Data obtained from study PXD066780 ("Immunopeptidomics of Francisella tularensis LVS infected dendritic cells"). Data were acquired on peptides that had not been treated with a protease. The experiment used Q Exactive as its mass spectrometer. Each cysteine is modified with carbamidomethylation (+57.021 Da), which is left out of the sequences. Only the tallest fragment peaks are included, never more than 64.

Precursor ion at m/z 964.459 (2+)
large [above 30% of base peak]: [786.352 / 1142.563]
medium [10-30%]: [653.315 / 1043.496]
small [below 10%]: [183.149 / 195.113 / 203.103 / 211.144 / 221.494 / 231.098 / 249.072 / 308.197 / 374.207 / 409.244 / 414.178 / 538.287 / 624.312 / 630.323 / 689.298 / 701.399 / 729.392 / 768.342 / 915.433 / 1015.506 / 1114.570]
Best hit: FEHPLYQGAVPPLTEDD
Assignment confidence: probable
Mods: none
Molecular formula: C88H126N20O29
Theoretical neutral mass: 1926.9000 Da
Explained intensity: 96%
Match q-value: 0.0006
Organism: Mus musculus
Neutral mass: 1926.903 Da
Order not fixed by the main ion series: F1-H3, P4-L5, Y6-Q7, G8-A9, P12-E15
Annotation:
ion	m/z
y7	786.352
b10	1142.563
b9	1043.496
internal PPLTED	653.315
internal PPLT	409.244
y7-H2O	768.342
a10	1114.570
y6	689.298
b3	414.178
b7	915.433
internal PLYQGA	630.323
y2	249.072
internal PPL	308.197
internal TE-CO	203.103
internal TE	231.098
a9	1015.506
internal PPLTE	538.287
b5	624.312
internal PL-CO	183.149
internal PP	195.113
internal PLY	374.207
internal PL	211.144